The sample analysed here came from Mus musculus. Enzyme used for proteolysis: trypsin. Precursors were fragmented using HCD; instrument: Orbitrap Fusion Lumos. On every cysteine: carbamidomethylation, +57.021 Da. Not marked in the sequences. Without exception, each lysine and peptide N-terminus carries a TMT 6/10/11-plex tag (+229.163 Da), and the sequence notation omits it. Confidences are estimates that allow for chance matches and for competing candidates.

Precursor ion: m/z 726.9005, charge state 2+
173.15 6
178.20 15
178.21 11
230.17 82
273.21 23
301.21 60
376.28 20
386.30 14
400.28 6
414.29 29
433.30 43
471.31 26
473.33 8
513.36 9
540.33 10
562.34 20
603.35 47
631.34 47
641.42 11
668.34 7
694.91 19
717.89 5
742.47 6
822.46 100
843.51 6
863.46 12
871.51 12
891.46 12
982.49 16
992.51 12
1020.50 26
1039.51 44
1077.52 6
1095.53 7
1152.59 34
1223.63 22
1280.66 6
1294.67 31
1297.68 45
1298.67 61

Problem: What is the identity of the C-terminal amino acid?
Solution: K = lysine.

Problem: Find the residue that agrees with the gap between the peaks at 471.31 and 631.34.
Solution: Measured gap 160.03 versus residue mass 160.03: a match to cysteine (C) with carbamidomethylation.

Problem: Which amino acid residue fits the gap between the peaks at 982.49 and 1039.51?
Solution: Gap: 57.02 | Match: glycine (G) | Residue mass: 57.02

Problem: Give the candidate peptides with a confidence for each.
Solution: ALGCPYEGK
Certainty: confident, 99%

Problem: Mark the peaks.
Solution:
376.28 y1
433.30 y2
562.34 y3
822.46 y5
982.49 y6
1039.51 y7
1152.59 y8
301.21 b1
414.29 b2
471.31 b3
631.34 b4
891.46 b6
1020.50 b7
1077.52 b8
273.21 a1
386.30 a2
603.35 a4
863.46 a6
992.51 a7
717.89 prec-H2O^2+
230.17 whole tag

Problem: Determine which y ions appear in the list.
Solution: y1, y2, y3, y5, y6, y7 and y8.

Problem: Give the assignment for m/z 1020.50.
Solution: That's b7 at m/z 1020.50, in other words the first 7 residues (ALGCPYE), charge 1+.

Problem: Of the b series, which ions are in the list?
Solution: b1, b2, b3, b4, b6, b7 and b8.